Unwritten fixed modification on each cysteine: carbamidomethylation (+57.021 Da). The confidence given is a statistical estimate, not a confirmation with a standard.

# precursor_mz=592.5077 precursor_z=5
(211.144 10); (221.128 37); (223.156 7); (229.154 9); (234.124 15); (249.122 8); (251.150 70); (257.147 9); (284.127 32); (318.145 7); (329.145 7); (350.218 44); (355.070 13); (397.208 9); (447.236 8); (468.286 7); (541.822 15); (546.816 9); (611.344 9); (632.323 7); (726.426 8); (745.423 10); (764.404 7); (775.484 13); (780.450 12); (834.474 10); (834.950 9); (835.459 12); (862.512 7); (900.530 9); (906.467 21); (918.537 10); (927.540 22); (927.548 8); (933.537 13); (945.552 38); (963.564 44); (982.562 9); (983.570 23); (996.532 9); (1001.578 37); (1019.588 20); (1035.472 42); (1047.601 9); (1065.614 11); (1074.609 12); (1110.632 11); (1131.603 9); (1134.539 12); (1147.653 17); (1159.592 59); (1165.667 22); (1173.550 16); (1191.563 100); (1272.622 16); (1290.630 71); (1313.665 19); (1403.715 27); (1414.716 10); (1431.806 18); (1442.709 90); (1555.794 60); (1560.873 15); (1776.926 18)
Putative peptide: FHKEPFPLYPGEILVGVTDEKDYHK
Certainty: fairly high
Also possible: none in contention
PTMs: none; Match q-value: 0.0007; Source protein: Major vault protein (NEMVEDRAFT_v1g238247, A7RH80); Position in protein: 83-107; Species: Nematostella vectensis; Precursor neutral mass: 2957.502 Da
Explained peaks: int YPG 318.145; int PGEI 397.208; y(3) 447.236; b(14)(2+) 834.950; b(14)(2+) M+1 835.459; b(8) 996.532; y(8) 1035.472; a(9) 1131.603; y(9) 1134.539; b(9) 1159.592; y(10)-18 1173.550; y(10) 1191.563; y(11)-18 1272.622; y(11) 1290.630; b(11) 1313.665; y(12) 1403.715; a(12) 1414.716; b(12) 1442.709; b(13) 1555.794

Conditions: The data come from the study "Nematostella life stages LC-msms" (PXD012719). The origin of the sample is Nematostella vectensis. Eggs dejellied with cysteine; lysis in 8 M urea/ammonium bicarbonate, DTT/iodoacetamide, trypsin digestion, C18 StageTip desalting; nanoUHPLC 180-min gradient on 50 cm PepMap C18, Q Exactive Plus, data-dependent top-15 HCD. Protease used: trypsin. Fragment m/z values are singly charged equivalents where a charge could be assigned, and as recorded otherwise.